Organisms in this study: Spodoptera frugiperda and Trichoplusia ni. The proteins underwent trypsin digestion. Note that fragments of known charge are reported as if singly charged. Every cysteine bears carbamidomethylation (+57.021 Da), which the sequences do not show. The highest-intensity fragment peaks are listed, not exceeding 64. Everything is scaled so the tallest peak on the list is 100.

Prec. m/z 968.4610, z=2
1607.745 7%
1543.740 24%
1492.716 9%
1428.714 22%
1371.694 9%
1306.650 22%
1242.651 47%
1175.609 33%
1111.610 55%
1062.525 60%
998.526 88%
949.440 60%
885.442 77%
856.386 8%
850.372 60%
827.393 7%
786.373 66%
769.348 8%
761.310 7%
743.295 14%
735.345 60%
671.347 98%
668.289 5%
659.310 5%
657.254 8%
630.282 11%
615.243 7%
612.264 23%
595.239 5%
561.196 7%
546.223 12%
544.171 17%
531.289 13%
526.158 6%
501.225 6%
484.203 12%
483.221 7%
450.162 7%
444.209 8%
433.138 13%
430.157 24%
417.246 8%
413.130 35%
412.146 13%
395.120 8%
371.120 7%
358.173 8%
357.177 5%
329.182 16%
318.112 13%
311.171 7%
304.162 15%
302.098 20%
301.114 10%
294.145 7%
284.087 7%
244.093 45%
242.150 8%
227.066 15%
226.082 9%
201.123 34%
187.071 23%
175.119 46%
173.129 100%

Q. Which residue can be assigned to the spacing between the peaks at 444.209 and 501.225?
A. The two peaks differ by 57.016; this matches glycine (G), residue mass 57.021.

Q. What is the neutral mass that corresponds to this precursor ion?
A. Take the m/z, subtract 1.00728, multiply what remains by 2, and you get 1934.907 Da.

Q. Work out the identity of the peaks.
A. 175.119 = y1; 304.162 = y2; 417.246 = y3; 531.289 = y4; 735.345 = y6; 850.372 = y7; 949.440 = y8; 1062.525 = y9; 1175.609 = y10; 1306.650 = y11; 1492.716 = y13; 1607.745 = y14; 201.123 = b2; 329.182 = b3; 444.209 = b4; 501.225 = b5; 761.310 = b7; 671.347 = y6-CH4SO; 786.373 = y7-CH4SO; 885.442 = y8-CH4SO; 998.526 = y9-CH4SO; 1111.610 = y10-CH4SO; 1242.651 = y11-CH4SO; 1371.694 = y12-CH4SO; 1428.714 = y13-CH4SO; 1543.740 = y14-CH4SO; 311.171 = b3-H2O; 483.221 = b5-H2O; 484.203 = b5-NH3; 612.264 = b6-H2O; 856.386 = b8-H2O; 173.129 = a2; 187.071 = int(GE); 242.150 = int(IQ); 244.093 = int(QD); 284.087 = int(DGE-H2O); 301.114 = int(QDG); 302.098 = int(DGE); 318.112 = int(GEM); 357.177 = int(IQD); 430.157 = int(QDGE); 433.138 = int(DGEM)

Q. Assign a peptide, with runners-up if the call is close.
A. SIQDGEMLLVDGM[Oxidation]NLER (99%)

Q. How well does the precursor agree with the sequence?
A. Against the calculated m/z of 968.4612, the error is -0.2 ppm.